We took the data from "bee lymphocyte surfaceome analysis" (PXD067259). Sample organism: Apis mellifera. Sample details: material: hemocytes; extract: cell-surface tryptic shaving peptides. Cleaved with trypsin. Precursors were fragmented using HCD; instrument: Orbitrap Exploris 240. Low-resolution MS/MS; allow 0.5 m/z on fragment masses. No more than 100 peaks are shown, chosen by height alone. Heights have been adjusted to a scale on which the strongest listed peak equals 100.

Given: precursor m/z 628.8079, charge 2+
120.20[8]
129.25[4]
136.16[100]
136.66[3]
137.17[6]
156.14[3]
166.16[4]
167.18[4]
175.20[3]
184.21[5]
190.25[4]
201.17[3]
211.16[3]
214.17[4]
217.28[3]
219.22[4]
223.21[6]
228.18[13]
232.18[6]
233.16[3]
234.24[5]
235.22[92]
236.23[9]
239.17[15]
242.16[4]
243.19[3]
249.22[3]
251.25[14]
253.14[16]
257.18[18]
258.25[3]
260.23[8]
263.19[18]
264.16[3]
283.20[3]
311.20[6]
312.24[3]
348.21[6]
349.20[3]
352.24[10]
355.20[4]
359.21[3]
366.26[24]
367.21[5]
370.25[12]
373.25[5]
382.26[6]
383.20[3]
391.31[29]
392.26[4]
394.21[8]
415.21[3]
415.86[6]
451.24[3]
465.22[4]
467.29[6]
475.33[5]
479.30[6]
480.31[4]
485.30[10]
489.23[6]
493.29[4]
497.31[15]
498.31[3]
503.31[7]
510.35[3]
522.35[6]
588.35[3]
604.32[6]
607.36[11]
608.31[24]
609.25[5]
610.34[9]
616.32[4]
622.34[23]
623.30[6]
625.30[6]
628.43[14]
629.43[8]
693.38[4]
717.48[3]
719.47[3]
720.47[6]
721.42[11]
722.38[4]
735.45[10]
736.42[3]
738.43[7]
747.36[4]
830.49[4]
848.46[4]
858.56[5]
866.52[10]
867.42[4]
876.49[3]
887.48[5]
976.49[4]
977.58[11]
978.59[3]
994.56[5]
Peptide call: YVQMIHDLHT [high]
Mods: none; Chemical formula: C56H85N15O16S; Error: -0.6 ppm; Explained intensity: 40%; Bond coverage: 8 of 9; Source protein: Hexamerin 70b (Hex70b, Q6J4Q1); Protein positions: 322-331; Measured neutral mass: 1255.601 Da; Specificity: one end was not made by the enzyme
Explained peaks:
mz,ion
120.20,y1
235.22,a2
239.17,y2-H2O
257.18,y2
263.19,b2
352.24,y3-H2O
370.25,y3
373.25,b3-H2O
391.31,b3
392.26,b3 isotope
467.29,y4-H2O
485.30,y4
522.35,b4
604.32,y5-H2O
607.36,a5
622.34,y5
623.30,y5 isotope
717.48,y6-H2O
735.45,y6
736.42,y6 isotope
848.46,y7-H2O
866.52,y7
867.42,y7 isotope
887.48,b7
976.49,y8-H2O
977.58,y8-NH3
978.59,y8-NH3 isotope
994.56,y8